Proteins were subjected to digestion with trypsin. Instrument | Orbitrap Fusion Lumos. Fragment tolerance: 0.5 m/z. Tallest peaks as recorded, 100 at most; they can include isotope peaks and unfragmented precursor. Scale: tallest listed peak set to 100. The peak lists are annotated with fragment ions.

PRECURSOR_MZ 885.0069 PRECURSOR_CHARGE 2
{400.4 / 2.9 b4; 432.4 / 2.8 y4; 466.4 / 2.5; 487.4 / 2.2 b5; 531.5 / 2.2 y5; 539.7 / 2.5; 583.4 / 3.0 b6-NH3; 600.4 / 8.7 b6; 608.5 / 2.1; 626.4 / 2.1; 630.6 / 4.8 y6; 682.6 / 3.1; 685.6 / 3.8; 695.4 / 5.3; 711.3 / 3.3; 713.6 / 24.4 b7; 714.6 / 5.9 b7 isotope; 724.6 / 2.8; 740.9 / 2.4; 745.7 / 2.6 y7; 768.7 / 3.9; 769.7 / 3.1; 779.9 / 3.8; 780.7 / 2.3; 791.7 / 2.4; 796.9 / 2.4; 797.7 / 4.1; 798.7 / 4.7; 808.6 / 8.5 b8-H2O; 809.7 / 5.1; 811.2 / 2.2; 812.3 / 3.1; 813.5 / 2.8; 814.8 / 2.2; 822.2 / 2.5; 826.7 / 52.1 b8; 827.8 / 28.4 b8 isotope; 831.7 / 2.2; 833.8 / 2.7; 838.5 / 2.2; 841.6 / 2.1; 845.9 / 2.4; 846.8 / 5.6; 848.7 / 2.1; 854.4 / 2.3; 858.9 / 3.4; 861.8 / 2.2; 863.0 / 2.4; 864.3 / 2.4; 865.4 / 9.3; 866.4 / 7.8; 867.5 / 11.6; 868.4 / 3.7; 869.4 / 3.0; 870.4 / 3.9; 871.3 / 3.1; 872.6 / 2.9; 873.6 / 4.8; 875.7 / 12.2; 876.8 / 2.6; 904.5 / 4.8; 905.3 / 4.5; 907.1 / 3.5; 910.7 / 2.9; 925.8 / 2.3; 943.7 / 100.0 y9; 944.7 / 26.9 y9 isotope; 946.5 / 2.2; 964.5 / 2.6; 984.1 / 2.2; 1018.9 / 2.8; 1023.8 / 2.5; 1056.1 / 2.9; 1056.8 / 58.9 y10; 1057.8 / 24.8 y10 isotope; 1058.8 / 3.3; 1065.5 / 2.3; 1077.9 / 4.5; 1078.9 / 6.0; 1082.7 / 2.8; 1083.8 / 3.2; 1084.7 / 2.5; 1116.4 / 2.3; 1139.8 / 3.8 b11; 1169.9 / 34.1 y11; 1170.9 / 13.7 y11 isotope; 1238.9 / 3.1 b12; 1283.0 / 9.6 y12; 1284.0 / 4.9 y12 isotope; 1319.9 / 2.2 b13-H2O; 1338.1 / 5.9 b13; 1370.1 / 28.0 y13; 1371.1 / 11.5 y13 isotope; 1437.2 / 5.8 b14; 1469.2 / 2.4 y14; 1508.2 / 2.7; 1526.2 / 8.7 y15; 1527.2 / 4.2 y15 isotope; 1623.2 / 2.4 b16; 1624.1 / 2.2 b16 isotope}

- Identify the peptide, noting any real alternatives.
  DKGVSLLLPTDVVVADK
Conf.: confident
Competing matches: none

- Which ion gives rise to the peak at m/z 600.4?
  At m/z 600.4 the ion is b6, which denotes the first 6 residues (DKGVSL), charge 1+.

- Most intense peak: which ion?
  The m/z 943.7 peak is y9, meaning the last 9 residues (PTDVVVADK), charge 1+.

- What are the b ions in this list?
  b4, b5, b6, b7, b8, b11, b12, b13, b14 and b16.

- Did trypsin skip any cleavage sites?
  After K2; 1 in total.